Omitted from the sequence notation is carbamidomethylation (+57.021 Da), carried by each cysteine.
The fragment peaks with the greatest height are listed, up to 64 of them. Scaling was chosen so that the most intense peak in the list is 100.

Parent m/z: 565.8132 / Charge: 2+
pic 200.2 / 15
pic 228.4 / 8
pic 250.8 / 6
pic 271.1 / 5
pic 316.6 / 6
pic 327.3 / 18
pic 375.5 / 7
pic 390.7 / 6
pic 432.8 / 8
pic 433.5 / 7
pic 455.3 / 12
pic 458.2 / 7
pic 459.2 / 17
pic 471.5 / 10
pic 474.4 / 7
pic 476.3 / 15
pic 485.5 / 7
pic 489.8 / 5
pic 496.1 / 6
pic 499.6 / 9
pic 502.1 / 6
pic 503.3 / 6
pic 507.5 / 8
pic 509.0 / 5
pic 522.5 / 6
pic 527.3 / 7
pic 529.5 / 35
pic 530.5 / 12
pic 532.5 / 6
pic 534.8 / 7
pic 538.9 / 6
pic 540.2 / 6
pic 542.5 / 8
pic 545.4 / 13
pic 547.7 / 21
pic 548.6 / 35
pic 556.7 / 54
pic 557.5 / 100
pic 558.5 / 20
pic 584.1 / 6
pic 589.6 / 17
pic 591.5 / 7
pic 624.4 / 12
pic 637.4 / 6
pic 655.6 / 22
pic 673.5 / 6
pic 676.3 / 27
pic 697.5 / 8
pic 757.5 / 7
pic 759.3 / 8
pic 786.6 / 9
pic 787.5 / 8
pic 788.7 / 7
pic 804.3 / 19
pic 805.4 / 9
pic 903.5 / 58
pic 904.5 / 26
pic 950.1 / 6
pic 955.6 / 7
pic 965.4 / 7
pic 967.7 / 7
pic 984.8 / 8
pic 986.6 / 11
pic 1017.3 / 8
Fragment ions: 476.3 = y4 | 589.6 = y5 +L | 676.3 = y6 +S | 804.3 = y7 +Q | 903.5 = y8 +V | 509.0 = y9++ +I | 228.4 = b2 +NI | 327.3 = b3 +V | 455.3 = b4 +Q | 542.5 = b5 +S | 655.6 = b6 +L | 459.2 = y4-NH3 | 637.4 = b6-H2O | 200.2 = a2 | 556.7 = p-H2O++ | 805.4 = y7 isotope | 904.5 = y8 isotope
Best match: NIVQSLSQNK (confidence 0.99)
Modifications: none
Error: +2.4 ppm
Share of listed intensity explained: 39%
Bond coverage: 6 of 9
Source protein: Prohibitin (M408DRAFT_97405, A0A0C3BT16)
Taxon: Serendipita vermifera
Precursor neutral mass: 1129.612 Da
Residues the ladder does not order: S7-K10

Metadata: The sample was prepared from Serendipita vermifera MAFF 305830. Experimental condition: method: 2D LC-MS/MS, LTQ Orbitrap. enzyme=trypsin. MS2 resolution: low (0.5 m/z tolerance).